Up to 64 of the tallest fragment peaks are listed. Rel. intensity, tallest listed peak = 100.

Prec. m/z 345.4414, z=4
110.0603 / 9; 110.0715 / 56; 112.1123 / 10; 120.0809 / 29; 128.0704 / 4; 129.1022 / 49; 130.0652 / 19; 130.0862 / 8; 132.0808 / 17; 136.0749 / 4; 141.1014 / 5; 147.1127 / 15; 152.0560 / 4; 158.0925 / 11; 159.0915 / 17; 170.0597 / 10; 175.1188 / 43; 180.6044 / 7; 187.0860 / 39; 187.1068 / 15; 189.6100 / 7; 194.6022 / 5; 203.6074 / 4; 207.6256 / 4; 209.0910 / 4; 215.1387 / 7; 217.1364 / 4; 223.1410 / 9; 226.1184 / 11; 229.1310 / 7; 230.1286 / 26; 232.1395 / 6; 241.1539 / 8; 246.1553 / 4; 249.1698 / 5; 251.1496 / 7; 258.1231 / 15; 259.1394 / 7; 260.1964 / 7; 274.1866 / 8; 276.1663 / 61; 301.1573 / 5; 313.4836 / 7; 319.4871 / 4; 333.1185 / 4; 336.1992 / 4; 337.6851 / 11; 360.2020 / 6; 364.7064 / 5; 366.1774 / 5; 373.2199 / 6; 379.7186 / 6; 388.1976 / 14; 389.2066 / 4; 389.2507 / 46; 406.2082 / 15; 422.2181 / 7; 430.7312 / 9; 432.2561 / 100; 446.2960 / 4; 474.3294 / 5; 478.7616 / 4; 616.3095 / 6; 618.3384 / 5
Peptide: (+26)-ELHLDNNKLTR (confidence 80%)
Ions assigned:
110.07  imm H
128.07  a1
158.09  y1-NH3
175.12  y1
194.60  b3-H2O++
203.61  b3++
241.15  a2
259.14  y2-NH3
276.17  y2
364.71  y6-NH3++
366.18  internal HLD
373.22  y6++
388.20  b3-H2O
389.25  y3
406.21  b3
422.22  y7-NH3++
430.73  y7++
478.76  y8-NH3++
616.31  b5-H2O

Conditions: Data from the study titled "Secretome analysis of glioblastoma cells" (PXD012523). Organism of origin: Homo sapiens. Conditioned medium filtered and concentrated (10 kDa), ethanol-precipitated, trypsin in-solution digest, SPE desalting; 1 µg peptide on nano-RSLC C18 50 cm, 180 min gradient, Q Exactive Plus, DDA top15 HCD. Sample conditions: strain: LN308 glioblastoma cell line; material: conditioned medium (secretome); medium: serum-free DMEM; extract: ethanol-precipitated proteins, tryptic digest. Digestion of the proteins employed trypsin. Fragmentation by HCD.